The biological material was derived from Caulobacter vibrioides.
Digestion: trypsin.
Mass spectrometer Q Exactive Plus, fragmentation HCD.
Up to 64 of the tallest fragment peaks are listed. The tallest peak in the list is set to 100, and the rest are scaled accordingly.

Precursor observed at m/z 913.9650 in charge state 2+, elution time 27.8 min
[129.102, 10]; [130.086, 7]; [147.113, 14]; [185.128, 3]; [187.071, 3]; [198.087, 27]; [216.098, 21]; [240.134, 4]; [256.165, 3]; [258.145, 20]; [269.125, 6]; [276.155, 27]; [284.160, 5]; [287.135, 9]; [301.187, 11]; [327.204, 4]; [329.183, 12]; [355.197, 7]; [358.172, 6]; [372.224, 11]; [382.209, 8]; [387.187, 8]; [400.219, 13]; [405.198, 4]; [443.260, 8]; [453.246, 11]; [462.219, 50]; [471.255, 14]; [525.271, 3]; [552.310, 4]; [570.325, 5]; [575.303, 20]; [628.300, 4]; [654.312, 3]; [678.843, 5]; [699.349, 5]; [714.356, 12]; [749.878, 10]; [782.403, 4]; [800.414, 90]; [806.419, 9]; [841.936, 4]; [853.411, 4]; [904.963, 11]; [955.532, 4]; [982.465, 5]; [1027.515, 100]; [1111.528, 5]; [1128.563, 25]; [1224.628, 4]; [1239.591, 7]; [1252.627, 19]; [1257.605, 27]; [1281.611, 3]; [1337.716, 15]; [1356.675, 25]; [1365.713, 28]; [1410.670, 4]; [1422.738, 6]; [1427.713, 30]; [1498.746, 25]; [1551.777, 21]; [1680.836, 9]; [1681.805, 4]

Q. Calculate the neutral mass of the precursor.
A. Take the m/z, subtract 1.00728, multiply what remains by 2, and you get 1825.915 Da.

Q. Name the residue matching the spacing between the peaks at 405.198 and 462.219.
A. The interval measures 57.021 and matches glycine (G), residue mass 57.021.

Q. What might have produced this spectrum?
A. GSALAAVEGRDPQIGEEK (99%)

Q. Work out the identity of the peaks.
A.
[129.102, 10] y1-H2O; [130.086, 7] y1-NH3; [147.113, 14] y1; [185.128, 3] internal AL; [187.071, 3] internal EG; [198.087, 27] b3-H2O; [216.098, 21] b3; [240.134, 4] n/a; [256.165, 3] internal ALA; [258.145, 20] y2-H2O; [269.125, 6] n/a; [276.155, 27] y2; [284.160, 5] n/a; [287.135, 9] n/a; [301.187, 11] a4; [327.204, 4] internal ALAA; [329.183, 12] b4; [355.197, 7] n/a; [358.172, 6] n/a; [372.224, 11] a5; [382.209, 8] b5-H2O; [387.187, 8] y3-H2O; [400.219, 13] b5; [405.198, 4] y3; [443.260, 8] a6; [453.246, 11] b6-H2O; [462.219, 50] y4; [471.255, 14] b6; [525.271, 3] n/a; [552.310, 4] b7-H2O; [570.325, 5] b7; [575.303, 20] y5; [628.300, 4] n/a; [654.312, 3] internal PQIGEE; [678.843, 5] y12(2+); [699.349, 5] n/a; [714.356, 12] y13(2+); [749.878, 10] y14(2+); [782.403, 4] y7-H2O; [800.414, 90] y7; [806.419, 9] y15(2+); [841.936, 4] y16(2+); [853.411, 4] n/a; [904.963, 11] precursor-H2O(2+); [955.532, 4] n/a; [982.465, 5] n/a; [1027.515, 100] b11; [1111.528, 5] y10-NH3; [1128.563, 25] y10; [1224.628, 4] a13; [1239.591, 7] y11-H2O; [1252.627, 19] b13; [1257.605, 27] y11; [1281.611, 3] n/a; [1337.716, 15] a14; [1356.675, 25] y12; [1365.713, 28] b14; [1410.670, 4] n/a; [1422.738, 6] b15; [1427.713, 30] y13; [1498.746, 25] y14; [1551.777, 21] b16; [1680.836, 9] n/a; [1681.805, 4] n/a